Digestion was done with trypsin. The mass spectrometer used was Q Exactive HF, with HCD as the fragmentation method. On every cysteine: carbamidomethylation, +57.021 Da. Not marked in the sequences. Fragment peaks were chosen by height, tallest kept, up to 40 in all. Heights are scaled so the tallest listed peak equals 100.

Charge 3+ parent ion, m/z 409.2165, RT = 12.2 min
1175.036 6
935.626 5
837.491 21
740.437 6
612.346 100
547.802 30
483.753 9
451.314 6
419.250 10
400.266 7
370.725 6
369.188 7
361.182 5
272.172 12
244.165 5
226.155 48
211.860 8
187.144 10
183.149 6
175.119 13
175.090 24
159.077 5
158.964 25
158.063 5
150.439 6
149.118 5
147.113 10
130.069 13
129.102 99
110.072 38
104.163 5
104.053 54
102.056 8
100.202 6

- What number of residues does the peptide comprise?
  Length: 11 residues.

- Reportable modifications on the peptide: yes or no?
  Nope.

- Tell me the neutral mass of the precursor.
  1224.628 Da = 3 × (m/z − 1.00728).

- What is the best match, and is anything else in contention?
  MAGEPKPDRPK, probability 99%

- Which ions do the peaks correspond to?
  147.113	y1
244.165	y2
400.266	y3
612.346	y5
740.437	y6
370.725	y6^2
837.491	y7
419.250	y7^2
547.802	y10^2
129.102	y1-H2O
226.155	y2-H2O
175.090	a2
369.188	int. PDR
102.056	imm. E
104.053	imm. M

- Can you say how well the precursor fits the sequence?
  The calculated value is m/z 409.2168, and the resulting error is -0.7 ppm.

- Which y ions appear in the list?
  y1, y2, y3, y5, y6, y7 and y10.

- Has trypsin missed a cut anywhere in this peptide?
  No missed cleavages.